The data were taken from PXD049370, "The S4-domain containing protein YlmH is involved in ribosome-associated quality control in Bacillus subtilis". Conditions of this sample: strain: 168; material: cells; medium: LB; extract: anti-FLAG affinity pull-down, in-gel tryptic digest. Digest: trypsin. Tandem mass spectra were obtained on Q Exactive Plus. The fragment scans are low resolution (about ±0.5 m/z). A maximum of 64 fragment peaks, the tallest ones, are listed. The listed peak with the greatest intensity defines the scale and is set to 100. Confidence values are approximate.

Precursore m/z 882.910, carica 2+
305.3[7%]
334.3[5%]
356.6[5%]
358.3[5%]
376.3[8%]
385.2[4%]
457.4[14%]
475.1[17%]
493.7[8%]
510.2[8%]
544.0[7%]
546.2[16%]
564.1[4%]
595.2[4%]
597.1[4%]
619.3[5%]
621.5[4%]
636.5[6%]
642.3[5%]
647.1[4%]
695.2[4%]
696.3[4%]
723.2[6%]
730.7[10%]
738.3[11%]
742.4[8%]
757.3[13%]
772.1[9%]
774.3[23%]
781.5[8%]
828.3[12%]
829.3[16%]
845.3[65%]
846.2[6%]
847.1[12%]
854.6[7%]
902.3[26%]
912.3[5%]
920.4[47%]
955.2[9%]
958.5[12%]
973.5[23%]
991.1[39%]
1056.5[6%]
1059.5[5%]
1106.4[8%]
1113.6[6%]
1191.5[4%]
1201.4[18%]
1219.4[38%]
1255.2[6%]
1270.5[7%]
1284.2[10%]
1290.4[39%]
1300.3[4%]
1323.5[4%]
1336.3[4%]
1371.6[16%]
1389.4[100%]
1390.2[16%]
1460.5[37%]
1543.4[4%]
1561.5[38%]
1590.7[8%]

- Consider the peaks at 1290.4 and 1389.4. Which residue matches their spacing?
  A residue mass of 99.1, that of valine (V), matches the observed gap of 99.0.

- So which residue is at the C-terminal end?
  A (alanine).

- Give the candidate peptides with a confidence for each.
  SGETEDSTIADIAVATNA, probability 99%

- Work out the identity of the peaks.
  y4 376.3
y5 475.1
y6 546.2
y8 774.3
y9 845.3
y10 958.5
y11 1059.5
b9 920.4
b10 991.1
b11 1106.4
b12 1219.4
b13 1290.4
b14 1389.4
b15 1460.5
b16 1561.5
y7-NH3 642.3
y8-NH3 757.3
y9-NH3 828.3
b9-H2O 902.3
b12-H2O 1201.4
b14-H2O 1371.6
a12 1191.5
y9 isotope 846.2
b14 isotope 1390.2

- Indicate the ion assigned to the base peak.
  That's b14 at m/z 1389.4, in other words the first 14 residues (SGETEDSTIADIAV), charge 1+.